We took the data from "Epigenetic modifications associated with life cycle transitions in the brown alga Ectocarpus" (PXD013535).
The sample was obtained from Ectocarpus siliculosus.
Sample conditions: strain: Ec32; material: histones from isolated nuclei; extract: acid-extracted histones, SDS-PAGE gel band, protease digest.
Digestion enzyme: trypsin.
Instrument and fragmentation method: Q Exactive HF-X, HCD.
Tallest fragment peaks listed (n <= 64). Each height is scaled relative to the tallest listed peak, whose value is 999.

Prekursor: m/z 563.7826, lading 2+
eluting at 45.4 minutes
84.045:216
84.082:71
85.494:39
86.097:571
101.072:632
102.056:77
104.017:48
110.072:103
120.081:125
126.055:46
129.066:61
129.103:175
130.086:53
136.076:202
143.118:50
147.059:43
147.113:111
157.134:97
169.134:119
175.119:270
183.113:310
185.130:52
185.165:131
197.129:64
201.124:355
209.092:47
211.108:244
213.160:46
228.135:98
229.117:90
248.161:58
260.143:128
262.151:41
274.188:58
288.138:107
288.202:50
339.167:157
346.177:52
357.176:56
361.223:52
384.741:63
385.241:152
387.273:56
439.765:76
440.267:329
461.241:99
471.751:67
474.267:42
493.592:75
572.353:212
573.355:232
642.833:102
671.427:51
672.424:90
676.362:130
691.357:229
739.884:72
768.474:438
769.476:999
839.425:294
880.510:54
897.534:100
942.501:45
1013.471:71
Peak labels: 175.119 y1+, 262.151 y2+, 361.223 y3+, 676.362 y6+, 839.425 y7+, 1013.471 y8+, 288.138 b2+, 260.143 a2+, 86.097 imm. L/I, 136.076 imm. Y
Top candidate: IC[Propionamide]YISDVSR (0.75)